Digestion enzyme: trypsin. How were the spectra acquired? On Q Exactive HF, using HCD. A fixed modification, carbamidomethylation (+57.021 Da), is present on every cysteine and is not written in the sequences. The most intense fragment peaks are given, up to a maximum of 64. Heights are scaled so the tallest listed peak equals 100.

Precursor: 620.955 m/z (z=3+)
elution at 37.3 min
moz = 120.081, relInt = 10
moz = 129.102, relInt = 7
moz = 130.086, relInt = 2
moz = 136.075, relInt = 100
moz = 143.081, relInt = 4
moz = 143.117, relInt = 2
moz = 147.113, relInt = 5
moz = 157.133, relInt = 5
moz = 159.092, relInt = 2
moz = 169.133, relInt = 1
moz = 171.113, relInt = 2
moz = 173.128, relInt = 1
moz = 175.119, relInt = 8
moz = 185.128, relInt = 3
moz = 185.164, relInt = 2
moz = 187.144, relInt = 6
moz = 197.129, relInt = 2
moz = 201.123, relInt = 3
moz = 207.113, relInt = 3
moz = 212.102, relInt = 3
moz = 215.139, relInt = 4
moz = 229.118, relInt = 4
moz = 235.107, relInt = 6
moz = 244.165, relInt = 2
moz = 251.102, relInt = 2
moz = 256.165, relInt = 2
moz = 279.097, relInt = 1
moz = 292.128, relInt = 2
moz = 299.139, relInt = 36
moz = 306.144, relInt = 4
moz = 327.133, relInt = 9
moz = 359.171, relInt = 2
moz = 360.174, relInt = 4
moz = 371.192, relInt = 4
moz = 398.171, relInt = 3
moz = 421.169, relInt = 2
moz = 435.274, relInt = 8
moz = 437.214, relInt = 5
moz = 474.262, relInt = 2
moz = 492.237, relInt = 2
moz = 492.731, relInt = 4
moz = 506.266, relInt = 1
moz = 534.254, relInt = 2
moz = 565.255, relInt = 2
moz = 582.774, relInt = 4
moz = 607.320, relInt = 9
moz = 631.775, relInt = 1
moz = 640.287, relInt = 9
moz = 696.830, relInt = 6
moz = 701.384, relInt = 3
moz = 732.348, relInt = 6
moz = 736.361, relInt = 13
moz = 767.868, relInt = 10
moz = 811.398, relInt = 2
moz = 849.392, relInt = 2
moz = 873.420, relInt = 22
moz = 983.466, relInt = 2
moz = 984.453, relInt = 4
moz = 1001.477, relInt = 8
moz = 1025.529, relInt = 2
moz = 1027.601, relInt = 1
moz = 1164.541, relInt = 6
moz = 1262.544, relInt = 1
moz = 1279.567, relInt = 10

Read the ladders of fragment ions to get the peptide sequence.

Precursor (3+) at m/z 620.955: neutral mass 1859.843 Da.

The y ladder begins at 19.018 (water plus a proton) and is read from the C-terminus:
y1 175.119: +156.101 = R
y3 435.274: +260.155 = perhaps F + L/I (order unknown)
y5 607.320: +172.046 = perhaps D + G (order unknown)
y6 736.361: +129.041 = E
y7 873.420: +137.059 = H
y8 1001.477: +128.057 = Q
y9 1164.541: +163.064 = Y
y10 1279.567: +115.026 = D
The whole peptide (MH+) lies 581.28 above the last y ion, matching a gap that this step does not resolve

Stepping through the b ions from the N-terminus, beginning from a proton (1.007):
b2 327.133: +326.126 = perhaps Y + Y
b3 398.171: +71.038 = A

Joining the ladders at b 398.171 and y 1279.567: 184.12 = perhaps A + L/I (order unknown)

So far the sequence reads <326.126>A<184.12>DYQHE<172.046><260.155>R, with masses in place of the unread parts.

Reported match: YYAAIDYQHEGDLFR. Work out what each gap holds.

326.126 Da is YY, whose residues add up to 326.127.
184.12 Da is AI, whose residues add up to 184.121.
172.046 Da is GD, whose residues add up to 172.048.
260.155 Da is LF, whose residues add up to 260.152.
Whole peptide: calculated 1859.848 Da, measured 1859.843.

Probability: 0.99
Peaks accounted for: 175.12: y1, 435.27: y3, 607.32: y5, 736.36: y6, 873.42: y7, 437.21: y7++, 1001.48: y8, 1164.54: y9, 582.77: y9++, 1279.57: y10, 640.29: y10++, 696.83: y11++, 732.35: y12++, 767.87: y13++, 849.39: y14++, 327.13: b2, 398.17: b3, 360.17: y6-NH3++, 983.47: y8-H2O, 984.45: y8-NH3, 492.24: y8-H2O++, 492.73: y8-NH3++, 1262.54: y10-NH3, 631.78: y10-NH3++, 299.14: a2, 143.08: int(AA), 157.13: int(AI-CO), 185.13: int(AI), 201.12: int(ID-CO), 207.11: int(YA-CO), 229.12: int(ID), 235.11: int(YA), 251.10: int(DY-CO), 256.17: int(AAI), 279.10: int(DY), 292.13: int(YQ), 306.14: int(YAA), 371.19: int(AAID), 120.08: Imm-F, 136.08: Imm-Y